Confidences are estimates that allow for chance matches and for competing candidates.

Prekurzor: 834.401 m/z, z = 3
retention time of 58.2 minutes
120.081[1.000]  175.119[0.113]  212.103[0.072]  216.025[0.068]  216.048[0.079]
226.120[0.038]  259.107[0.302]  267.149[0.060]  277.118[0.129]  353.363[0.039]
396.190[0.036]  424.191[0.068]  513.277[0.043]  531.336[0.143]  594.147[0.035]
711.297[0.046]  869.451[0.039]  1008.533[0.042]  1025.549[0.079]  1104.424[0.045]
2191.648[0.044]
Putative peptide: [+42.0106]-SFFIDNPNVGNNDHLEDSRIR 90%
Modifications: acetylation on the N-terminus
Calculated mass: 2500.1731 Da
Explained intensity: 79%
From protein: Phospho-2-dehydro-3-deoxyheptonate aldolase (IFM60648_04339, A0ABQ1AA96)
Stretches of unproven order: S1-F2, I4-D13, H14-D17, S18-I20
Peak labels:
y1+: 175.119
y4+: 531.336
y8+: 1025.549
y8++: 513.277
b2+: 277.118
b3+: 424.191
b2-H2O+: 259.107
a3+: 396.190
int. NP: 212.103
imm. F: 120.081

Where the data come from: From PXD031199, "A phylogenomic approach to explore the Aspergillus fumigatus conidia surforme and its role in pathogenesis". Experimental condition: material: conidial surface peptides (trypsin shaving); medium: potato dextrose agar. Proteolytic enzyme: trypsin. What were the spectra measured on? Q Exactive HF.